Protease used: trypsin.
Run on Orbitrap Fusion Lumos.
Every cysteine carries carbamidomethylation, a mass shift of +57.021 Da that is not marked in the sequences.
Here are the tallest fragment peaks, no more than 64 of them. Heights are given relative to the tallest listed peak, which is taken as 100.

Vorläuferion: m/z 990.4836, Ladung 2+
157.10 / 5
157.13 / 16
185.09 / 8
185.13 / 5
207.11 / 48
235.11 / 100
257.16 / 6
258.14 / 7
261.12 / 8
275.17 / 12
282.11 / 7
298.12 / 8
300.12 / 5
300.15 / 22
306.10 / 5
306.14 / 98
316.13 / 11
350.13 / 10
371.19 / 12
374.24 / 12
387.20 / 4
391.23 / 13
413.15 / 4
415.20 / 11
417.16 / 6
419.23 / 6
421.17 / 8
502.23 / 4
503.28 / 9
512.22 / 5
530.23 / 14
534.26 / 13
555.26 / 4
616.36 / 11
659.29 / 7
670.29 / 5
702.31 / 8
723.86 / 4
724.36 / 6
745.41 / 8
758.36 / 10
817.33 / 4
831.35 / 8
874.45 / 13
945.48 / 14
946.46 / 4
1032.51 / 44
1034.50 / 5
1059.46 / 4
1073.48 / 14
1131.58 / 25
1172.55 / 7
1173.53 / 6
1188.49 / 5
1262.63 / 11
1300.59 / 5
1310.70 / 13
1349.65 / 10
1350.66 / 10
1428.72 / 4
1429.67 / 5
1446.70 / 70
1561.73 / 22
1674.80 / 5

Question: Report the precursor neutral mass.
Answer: By the relation M = (m/z − 1.00728) × 2, M is 1978.953 Da.

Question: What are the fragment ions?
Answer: y2+ +QK (275.17), y3+ +V (374.24), y4+ +E (503.28), y5+ +L (616.36), y6+ +E (745.41), y7+ +E (874.45), y8+ +A (945.48), y9+ +S (1032.51), y10+ +V (1131.58), y11+ +M (1262.63), y12+ +S (1349.65), y13+ +P (1446.70), y13++ (723.86), y14+ +D (1561.73), y15+ +I (1674.80), b2+ +YA (235.11), b3+ +A (306.14), b4+ +I (419.23), b5+ +D (534.26), y2-H2O+ (257.16), y2-NH3+ (258.14), y13-H2O+ (1428.72), y13-NH3+ (1429.67), a2+ (207.11), a4+ (391.23), int(PS-CO) (157.10), int(AI-CO) (157.13), int(PS) (185.09), int(AI) (185.13), int(DPS-H2O) (282.11), int(PSM-H2O) (298.12), int(DPS) (300.12), int(AID) (300.15), int(PSM) (316.13), int(AAID) (371.19), int(PSMV) (415.20), int(SAEE) (417.16), y13++ isotope (724.36), y12+ isotope (1350.66)

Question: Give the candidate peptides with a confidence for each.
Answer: YAAIDPSMVSAEELEVQK (secure, 99%)